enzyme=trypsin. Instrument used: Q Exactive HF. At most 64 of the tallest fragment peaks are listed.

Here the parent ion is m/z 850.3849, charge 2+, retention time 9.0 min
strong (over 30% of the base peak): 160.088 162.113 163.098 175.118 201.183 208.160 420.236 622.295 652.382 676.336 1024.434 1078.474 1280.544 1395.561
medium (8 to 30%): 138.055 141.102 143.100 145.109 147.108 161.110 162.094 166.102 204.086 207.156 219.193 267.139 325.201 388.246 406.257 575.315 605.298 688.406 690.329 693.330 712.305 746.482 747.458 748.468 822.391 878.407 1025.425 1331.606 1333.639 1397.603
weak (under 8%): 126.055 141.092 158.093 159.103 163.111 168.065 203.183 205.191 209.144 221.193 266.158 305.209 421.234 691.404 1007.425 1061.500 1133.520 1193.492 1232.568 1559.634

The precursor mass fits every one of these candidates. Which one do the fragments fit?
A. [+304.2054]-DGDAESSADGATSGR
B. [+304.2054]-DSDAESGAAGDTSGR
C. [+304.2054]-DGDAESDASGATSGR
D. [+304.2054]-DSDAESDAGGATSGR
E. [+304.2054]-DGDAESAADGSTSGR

Choice D, [+304.2054]-DSDAESDAGGATSGR. Matched b and y ions: 3 for A, 10 for B, 3 for C, 13 for D and 3 for E.

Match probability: 99%
Fragment annotation:
158.093: y1-NH3
175.118: y1
305.209: cleaved tag
420.236: b1
605.298: y7
622.295: b3
676.336: y8
693.330: b4
822.391: b5
878.407: y10
1007.425: y11
1024.434: b7
1078.474: y12
1193.492: y13
1280.544: b11